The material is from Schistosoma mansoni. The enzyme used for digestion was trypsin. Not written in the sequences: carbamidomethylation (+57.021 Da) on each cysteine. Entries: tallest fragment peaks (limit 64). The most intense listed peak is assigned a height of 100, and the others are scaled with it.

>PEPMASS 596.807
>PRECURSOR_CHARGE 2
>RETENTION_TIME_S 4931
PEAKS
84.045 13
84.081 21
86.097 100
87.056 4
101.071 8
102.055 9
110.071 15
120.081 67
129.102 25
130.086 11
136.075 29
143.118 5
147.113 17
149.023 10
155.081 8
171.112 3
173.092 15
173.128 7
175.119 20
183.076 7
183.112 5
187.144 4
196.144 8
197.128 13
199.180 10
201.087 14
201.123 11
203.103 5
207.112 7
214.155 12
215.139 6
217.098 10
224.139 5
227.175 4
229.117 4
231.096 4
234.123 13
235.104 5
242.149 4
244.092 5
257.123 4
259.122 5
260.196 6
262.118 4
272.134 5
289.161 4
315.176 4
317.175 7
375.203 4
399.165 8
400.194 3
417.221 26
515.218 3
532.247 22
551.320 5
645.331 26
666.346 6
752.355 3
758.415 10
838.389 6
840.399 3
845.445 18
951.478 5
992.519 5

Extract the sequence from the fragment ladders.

The precursor at m/z 596.807, charge 2+, has a neutral mass of 1191.599 Da.

With water plus a proton (19.018) as the starting point, the y ladder from the C-terminus reads:
y1 175.119: +156.101 = R
y2 289.161: +114.042 = N
y3 417.221: +128.060 = Q
y4 532.247: +115.026 = D
y5 645.331: +113.084 = L/I
y6 758.415: +113.084 = L/I
y7 845.445: +87.030 = S
y8 992.519: +147.074 = F
The last y ion falls 200.09 short of MH+, which corresponds to perhaps A + E (order unknown)

So far the sequence reads [200.09]FSLLDQNR, with masses in place of the unread parts. L = Leu or Ile.

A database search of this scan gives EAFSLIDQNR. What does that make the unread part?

200.09: EA, 200.080 by calculation
Its calculated mass is 1191.588 Da, and the precursor gives 1191.599.

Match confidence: 0.90
Annotated peaks: 175.119: y(1) | 289.161: y(2) | 417.221: y(3) | 532.247: y(4) | 645.331: y(5) | 758.415: y(6) | 845.445: y(7) | 992.519: y(8) | 201.087: b(2) | 272.134: y(2)-17 | 400.194: y(3)-17 | 515.218: y(4)-17 | 183.076: b(2)-18 | 102.055: a(1) | 173.092: a(2) | 173.128: int SL-28 | 183.112: int SL-18 | 199.180: int LI-28 | 201.123: int SL | 227.175: int LI | 229.117: int ID | 244.092: int DQ | 84.045: immonium E-18 | 86.097: immonium L/I | 87.056: immonium N | 101.071: immonium Q | 120.081: immonium F